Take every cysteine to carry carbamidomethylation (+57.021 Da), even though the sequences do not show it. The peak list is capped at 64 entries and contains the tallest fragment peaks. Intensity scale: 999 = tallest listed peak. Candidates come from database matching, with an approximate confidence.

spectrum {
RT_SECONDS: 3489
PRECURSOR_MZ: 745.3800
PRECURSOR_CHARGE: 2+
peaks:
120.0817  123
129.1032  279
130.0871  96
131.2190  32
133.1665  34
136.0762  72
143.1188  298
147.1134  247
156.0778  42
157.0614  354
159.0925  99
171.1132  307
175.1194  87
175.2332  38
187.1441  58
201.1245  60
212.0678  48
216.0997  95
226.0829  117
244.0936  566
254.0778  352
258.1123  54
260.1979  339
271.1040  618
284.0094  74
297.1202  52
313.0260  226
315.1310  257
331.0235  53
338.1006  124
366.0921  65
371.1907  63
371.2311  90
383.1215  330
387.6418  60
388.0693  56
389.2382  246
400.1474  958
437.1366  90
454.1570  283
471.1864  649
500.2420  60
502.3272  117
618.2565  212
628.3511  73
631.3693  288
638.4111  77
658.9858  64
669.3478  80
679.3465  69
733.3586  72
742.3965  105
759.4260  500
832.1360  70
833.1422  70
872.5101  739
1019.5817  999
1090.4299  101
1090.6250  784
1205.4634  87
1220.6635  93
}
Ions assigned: 147.11 = y1 +K, 260.20 = y2 +L, 389.24 = y3 +E, 502.33 = y4 +L, 631.37 = y5 +E, 759.43 = y6 +Q, 872.51 = y7 +L, 1019.58 = y8 +F, 1090.63 = y9 +A, 157.06 = b1 +(+42.01)-N, 271.10 = b2 +N, 400.15 = b3 +E, 471.19 = b4 +A, 618.26 = b5 +F, 129.10 = y1-H2O, 130.09 = y1-NH3, 371.23 = y3-H2O, 742.40 = y6-NH3, 254.08 = b2-NH3, 383.12 = b3-NH3, 454.16 = b4-NH3, 216.10 = internal NE-CO, 226.08 = internal NE-H2O, 244.09 = internal NE, 297.12 = internal NEA-H2O, 315.13 = internal NEA, 120.08 = imm F
Top candidate: (+42.01)-NNEAFLQELELK
Certainty: fairly confident, 90%
Chemical formula: C66H104N16O23
Monoisotopic mass: 1488.7460 Da
Precursor mass error: -0.4 ppm
Intensity explained: 77%
Bonds covered: 11 of 11
Protein's organism: Homo sapiens
Observed mass: 1488.745 Da
Residues whose order the peaks leave open: none

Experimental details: The sample material stems from Homo sapiens. Protein cleavage by trypsin. Method used for fragmentation: HCD.